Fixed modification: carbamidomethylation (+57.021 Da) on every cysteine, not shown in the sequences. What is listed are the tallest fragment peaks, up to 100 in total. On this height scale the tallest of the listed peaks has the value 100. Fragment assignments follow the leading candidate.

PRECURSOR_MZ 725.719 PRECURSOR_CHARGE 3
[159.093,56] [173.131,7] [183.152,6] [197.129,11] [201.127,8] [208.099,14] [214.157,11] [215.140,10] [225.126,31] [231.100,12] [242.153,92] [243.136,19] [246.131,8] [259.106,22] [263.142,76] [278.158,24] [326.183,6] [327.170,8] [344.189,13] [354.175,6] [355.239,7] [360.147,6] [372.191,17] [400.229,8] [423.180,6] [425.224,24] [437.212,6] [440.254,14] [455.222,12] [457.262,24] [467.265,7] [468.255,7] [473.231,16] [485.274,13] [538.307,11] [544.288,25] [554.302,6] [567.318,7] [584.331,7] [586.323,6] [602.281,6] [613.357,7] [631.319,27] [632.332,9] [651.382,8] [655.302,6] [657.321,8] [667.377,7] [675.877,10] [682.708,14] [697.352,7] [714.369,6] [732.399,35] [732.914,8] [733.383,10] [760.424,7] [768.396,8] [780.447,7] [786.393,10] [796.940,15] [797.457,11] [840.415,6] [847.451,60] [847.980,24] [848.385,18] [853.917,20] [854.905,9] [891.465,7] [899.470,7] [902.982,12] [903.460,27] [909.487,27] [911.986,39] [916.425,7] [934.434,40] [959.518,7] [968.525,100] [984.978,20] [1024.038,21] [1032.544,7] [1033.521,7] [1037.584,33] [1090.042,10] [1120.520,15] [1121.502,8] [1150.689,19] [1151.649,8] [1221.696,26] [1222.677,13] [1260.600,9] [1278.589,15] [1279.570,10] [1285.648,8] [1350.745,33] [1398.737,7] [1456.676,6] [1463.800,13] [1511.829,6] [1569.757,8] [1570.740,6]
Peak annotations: 159.093 = W immonium | 934.434 = y10 | 631.319 = y7 | 544.288 = y6 | 457.262 = y5 | 259.106 = b3 | 372.191 = b4 | 1120.520 = y11 | 1278.589 = y13 | 485.274 = b5 | 400.229 = y4 | 468.255 = b5-17 | 916.425 = y10-18 | 567.318 = b6-17 | 467.265 = b5-18 | 326.183 = y3-17 | 354.175 = b4-18 | 602.281 = y12-18^2 | 714.369 = y8-18
Putative IDs: {"SGNLLVSLLGTWSDTSSGGPAR": "90%"}
Formula: C93H151N27O33
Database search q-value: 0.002
Source protein: Protein transport protein Sec61 subunit alpha isoform 1 (SEC61A1, P61619)
Organism: Homo sapiens
Termini: one end was not made by the enzyme

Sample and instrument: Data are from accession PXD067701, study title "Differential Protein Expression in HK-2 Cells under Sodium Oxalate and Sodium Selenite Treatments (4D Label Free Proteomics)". The specimen is from Homo sapiens. The proteins were cleaved with trypsin. The measurements used Q Exactive as the mass spectrometer and HCD for fragmentation.